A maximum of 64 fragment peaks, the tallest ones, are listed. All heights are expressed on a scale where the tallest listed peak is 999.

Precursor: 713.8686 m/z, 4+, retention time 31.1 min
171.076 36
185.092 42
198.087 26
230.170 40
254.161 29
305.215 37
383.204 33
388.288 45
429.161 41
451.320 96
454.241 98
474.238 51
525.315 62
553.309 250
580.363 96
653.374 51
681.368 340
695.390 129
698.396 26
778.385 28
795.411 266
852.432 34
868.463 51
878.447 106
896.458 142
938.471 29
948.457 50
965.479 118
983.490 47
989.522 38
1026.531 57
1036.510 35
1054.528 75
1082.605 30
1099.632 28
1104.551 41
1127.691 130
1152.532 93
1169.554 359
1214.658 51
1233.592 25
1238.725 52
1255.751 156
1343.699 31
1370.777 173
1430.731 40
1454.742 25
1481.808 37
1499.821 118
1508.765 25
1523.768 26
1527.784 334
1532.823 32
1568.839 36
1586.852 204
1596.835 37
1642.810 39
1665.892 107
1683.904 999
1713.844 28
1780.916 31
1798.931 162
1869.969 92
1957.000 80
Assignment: RPEAVQNTSADPSEDQK[TMTpro]DEK[TMTpro]
Match probability: 99%
Competing matches: nothing close
Mass error: +0.3 ppm
Explained intensity: 82%
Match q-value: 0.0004
Source protein: cGMP-dependent 3',5'-cyclic phosphodiesterase (Pde2a, Q01062)
Location: 189-208
Species: Rattus norvegicus
Residues whose order the peaks leave open: R1-P2
Fragment annotation: 185.092 = PS internal; 254.161 = b2; 305.215 = whole tag; 383.204 = b3; 429.161 = DPSE internal; 451.320 = y1; 454.241 = b4; 525.315 = a5; 553.309 = b5; 580.363 = y2; 653.374 = a6; 681.368 = b6; 695.390 = y3; 778.385 = b7-NH3; 795.411 = b7; 868.463 = a8; 878.447 = b8-H2O; 896.458 = b8; 965.479 = b9-H2O; 983.490 = b9; 989.522 = PSEDQK[TMTpro] internal; 1026.531 = a10; 1036.510 = b10-H2O; 1054.528 = b10; 1127.691 = y4; 1152.532 = b11-NH3; 1169.554 = b11; 1238.725 = y5-NH3; 1255.751 = y5; 1370.777 = y6; 1481.808 = y7-H2O; 1499.821 = y7; 1568.839 = y8-H2O; 1586.852 = y8; 1665.892 = y9-H2O; 1683.904 = y9; 1780.916 = y10-H2O; 1798.931 = y10; 1869.969 = y11; 1957.000 = y12

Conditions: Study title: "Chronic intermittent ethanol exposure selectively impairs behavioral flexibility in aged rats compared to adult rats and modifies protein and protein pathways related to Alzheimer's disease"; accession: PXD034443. Species of origin: Rattus norvegicus. Sample conditions: material: hippocampus; time: young adult (8 weeks old at start); tmt mix: ethanol gavage and water gavage rats; fraction: 5. Protease for the digest: trypsin. Which instrument? Q Exactive HF.